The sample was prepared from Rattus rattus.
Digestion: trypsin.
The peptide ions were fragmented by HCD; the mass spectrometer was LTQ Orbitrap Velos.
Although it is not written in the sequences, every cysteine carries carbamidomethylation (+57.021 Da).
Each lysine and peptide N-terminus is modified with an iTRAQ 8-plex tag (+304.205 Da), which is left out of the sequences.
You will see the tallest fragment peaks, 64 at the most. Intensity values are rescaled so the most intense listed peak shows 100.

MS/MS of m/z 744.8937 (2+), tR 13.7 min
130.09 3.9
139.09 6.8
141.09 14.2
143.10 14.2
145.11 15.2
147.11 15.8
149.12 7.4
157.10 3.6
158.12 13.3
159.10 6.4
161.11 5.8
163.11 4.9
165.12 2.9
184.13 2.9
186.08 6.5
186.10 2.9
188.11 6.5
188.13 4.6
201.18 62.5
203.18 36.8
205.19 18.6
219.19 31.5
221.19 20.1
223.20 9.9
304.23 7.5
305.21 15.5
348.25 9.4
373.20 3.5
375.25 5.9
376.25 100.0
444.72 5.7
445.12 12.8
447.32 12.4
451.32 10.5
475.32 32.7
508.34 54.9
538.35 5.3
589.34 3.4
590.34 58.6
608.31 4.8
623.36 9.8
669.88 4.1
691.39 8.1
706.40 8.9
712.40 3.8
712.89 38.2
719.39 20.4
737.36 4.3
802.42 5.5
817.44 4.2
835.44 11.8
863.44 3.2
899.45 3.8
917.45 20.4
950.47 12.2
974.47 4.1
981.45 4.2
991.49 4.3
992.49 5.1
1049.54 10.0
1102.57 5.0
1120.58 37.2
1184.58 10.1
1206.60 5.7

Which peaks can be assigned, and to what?
451.32: y1, 508.34: y2, 623.36: y3, 899.45: y5, 376.25: b1, 475.32: b2, 590.34: b3, 719.39: b4, 981.45: b6, 706.40: y4-CH4SO, 835.44: y5-CH4SO, 950.47: y6-CH4SO, 1049.54: y7-CH4SO, 802.42: b5-CH4SO, 917.45: b6-CH4SO, 974.47: b7-CH4SO, 348.25: a1, 447.32: a2, 691.39: a4, 712.89: p-CH4SO++, 305.21: intact tag

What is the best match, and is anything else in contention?
1) AVDEM[Oxidation]N[Deamidated]GK | 99%